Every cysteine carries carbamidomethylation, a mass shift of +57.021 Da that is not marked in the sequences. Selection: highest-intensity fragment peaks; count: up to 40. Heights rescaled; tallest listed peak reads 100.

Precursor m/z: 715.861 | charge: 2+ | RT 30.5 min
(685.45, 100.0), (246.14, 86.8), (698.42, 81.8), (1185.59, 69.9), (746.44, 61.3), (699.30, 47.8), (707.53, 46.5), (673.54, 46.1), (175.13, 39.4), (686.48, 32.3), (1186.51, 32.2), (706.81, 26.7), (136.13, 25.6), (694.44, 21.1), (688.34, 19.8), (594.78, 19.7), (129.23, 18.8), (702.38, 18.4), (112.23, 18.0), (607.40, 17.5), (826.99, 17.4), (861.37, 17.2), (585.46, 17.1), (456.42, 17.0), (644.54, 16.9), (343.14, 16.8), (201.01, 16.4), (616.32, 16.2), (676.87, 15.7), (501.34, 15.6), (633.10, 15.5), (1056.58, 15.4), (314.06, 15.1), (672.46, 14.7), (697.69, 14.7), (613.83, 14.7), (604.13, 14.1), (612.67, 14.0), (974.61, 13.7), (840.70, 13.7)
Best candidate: AATGRLDQGWEAR [secure, 99%]
Modifications: none
Elemental formula: C60H95N21O20
Intensity explained: 47%
Backbone bonds with an ion: 7 of 12
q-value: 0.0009
Precursor neutral mass: 1429.707 Da
Stretches of unproven order: A1-T3, G4-R5, Q8-W10
Peak identities:
(685.45, 100.0) <b7+>, (246.14, 86.8) <y2+>, (698.42, 81.8) <?>, (1185.59, 69.9) <b11+>, (746.44, 61.3) <y6+>, (699.30, 47.8) <?>, (707.53, 46.5) <?>, (673.54, 46.1) <?>, (175.13, 39.4) <y1+>, (686.48, 32.3) <b7+ M+1>, (1186.51, 32.2) <b11+ M+1>, (706.81, 26.7) <prec-H2O++>, (136.13, 25.6) <?>, (694.44, 21.1) <?>, (688.34, 19.8) <?>, (594.78, 19.7) <y10++>, (129.23, 18.8) <?>, (702.38, 18.4) <?>, (112.23, 18.0) <?>, (607.40, 17.5) <?>, (826.99, 17.4) <?>, (861.37, 17.2) <y7+>, (585.46, 17.1) <y10-H2O++>, (456.42, 17.0) <?>, (644.54, 16.9) <?>, (343.14, 16.8) <?>, (201.01, 16.4) <?>, (616.32, 16.2) <?>, (676.87, 15.7) <?>, (501.34, 15.6) <?>, (633.10, 15.5) <?>, (1056.58, 15.4) <b10+>, (314.06, 15.1) <?>, (672.46, 14.7) <?>, (697.69, 14.7) <?>, (613.83, 14.7) <?>, (604.13, 14.1) <?>, (612.67, 14.0) <?>, (974.61, 13.7) <y8+>, (840.70, 13.7) <?>

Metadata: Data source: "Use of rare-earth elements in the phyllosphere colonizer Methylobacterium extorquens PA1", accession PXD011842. Sample source (organism): Methylorubrum extorquens PA1. The sample: strain: PA1; material: bacterial cells. The sample was digested using trypsin. Data were collected with HCD fragmentation on Orbitrap Fusion. Low-resolution MS/MS; allow 0.5 m/z on fragment masses.